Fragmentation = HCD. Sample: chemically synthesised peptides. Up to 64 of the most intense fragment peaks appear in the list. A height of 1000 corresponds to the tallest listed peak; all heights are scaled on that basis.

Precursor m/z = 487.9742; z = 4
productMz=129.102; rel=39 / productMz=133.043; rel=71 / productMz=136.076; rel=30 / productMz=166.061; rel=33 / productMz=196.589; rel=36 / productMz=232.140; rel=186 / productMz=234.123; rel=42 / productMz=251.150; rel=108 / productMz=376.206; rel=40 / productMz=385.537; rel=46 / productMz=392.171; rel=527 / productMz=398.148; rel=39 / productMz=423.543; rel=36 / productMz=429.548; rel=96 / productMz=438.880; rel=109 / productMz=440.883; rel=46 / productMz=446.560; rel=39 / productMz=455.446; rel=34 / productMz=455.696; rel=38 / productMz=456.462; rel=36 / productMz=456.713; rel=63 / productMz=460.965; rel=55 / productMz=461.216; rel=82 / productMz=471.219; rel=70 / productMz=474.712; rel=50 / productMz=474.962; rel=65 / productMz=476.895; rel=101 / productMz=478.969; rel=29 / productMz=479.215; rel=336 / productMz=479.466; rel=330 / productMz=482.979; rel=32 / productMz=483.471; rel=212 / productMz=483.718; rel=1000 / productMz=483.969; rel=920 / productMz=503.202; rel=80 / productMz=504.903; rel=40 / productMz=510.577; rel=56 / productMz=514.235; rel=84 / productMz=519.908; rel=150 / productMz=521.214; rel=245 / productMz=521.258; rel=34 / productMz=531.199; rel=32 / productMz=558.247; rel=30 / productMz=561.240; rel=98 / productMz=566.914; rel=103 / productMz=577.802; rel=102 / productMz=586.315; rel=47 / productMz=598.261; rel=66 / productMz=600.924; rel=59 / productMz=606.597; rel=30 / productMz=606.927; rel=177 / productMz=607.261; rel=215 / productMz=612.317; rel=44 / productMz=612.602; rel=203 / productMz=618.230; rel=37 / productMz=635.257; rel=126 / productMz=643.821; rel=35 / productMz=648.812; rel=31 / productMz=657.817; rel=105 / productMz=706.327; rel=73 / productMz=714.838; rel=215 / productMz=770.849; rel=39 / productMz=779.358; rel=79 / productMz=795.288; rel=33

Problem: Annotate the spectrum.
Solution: immonium C(cam) 133.043; immonium Y 136.076; y3++ 196.589; y2+ 232.140; b2+ 251.150; b9+++ 385.537; y3+ 392.171; y6++ 398.148; b10+++ 438.880; b11+++ 476.895; prec-H2O++++ 483.471; prec-NH3++++ 483.718; prec-NH3++++ M+1 483.969; y4-H2O+ 503.202; b12+++ 519.908; y4+ 521.214; y13+++ 566.914; b9++ 577.802; y14+++ 612.602; y5-NH3+ 618.230; y5+ 635.257; b10-H2O++ 648.812; b10++ 657.817; b11-NH3++ 706.327; b11++ 714.838; b12-NH3++ 770.849; b12++ 779.358; y6+ 795.288

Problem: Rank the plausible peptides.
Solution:
  IHTREKPYEC[Carbamidomethyl]NEC[Carbamidomethyl]GR [secure]

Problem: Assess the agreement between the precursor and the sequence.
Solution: The deviation from the calculated m/z of 487.9743 is -0.1 ppm.

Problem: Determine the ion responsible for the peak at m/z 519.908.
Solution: For m/z 519.908, the assignment is b12+++: the first 12 residues (IHTREKPYECNE), charge 3+.

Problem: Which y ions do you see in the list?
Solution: y2, y3, y4, y5, y6, y13 and y14.